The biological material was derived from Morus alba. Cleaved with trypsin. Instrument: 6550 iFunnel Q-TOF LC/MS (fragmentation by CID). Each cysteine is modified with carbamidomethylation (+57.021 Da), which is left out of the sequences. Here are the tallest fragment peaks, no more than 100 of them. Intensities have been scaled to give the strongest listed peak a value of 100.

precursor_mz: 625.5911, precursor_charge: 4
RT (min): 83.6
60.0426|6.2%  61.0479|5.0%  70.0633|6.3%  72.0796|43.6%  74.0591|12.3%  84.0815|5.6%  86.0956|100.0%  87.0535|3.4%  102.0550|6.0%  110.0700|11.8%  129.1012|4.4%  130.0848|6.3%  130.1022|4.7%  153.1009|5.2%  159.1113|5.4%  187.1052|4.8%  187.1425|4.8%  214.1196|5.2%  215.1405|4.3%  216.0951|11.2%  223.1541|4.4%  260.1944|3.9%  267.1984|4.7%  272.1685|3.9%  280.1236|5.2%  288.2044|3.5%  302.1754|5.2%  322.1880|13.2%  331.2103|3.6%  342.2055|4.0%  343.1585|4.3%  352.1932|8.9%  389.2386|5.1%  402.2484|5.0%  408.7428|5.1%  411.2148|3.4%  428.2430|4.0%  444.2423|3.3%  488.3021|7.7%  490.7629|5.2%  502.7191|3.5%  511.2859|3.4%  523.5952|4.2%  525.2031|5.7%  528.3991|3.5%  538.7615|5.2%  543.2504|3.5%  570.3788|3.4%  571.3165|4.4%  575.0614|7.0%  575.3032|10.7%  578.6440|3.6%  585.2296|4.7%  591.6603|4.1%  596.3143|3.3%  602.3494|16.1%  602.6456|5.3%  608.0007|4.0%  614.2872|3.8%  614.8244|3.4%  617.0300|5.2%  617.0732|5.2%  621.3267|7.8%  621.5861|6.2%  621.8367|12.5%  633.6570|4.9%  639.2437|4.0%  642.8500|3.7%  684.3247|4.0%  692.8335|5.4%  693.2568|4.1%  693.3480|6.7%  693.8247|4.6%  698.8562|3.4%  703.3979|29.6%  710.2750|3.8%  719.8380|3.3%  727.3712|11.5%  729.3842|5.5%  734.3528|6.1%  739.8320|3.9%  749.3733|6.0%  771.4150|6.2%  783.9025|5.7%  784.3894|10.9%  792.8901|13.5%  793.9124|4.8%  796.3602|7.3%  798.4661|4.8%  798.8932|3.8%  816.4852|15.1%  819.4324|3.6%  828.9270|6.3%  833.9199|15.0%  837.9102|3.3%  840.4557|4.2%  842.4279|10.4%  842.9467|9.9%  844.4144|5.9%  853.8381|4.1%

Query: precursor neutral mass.
2498.335 Da, from (m/z − 1.00728) × 4.

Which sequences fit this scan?
1. LAHLYEIGEDKDLSVLTNVELK (near certain, 99%)

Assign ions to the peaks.
86.0956 -> imm(L/I); 72.0796 -> imm(V); 703.3979 -> y6+; 602.3494 -> y5+; 816.4852 -> y7+; 833.9199 -> b15-NH3++; 792.8901 -> b14++; 322.1880 -> b3+; 74.0591 -> y1++; 110.0700 -> imm(H); 727.3712 -> b6+; 216.0951 -> internal-TN; 784.3894 -> b14-NH3++; 842.4279 -> b15++; 621.3267 -> precursor-NH3++++; 488.3021 -> y4+; 130.0848 -> y1-NH3+; 749.3733 -> b13++; 102.0550 -> imm(E); 783.9025 -> b14-H2O++; 84.0815 -> imm(K-NH3); 159.1113 -> internal-SV-CO; 692.8335 -> b12++; 408.7428 -> y7++; 389.2386 -> y3+; 187.1052 -> internal-SV; 798.4661 -> y7-H2O+; 129.1012 -> y1-H2O+; 343.1585 -> internal-NVE; 840.4557 -> b7+; 591.6603 -> y16+++; 684.3247 -> b12-NH3++; 260.1944 -> y2+; 543.2504 -> internal-HLYE; 87.0535 -> imm(N); 444.2423 -> internal-KDLS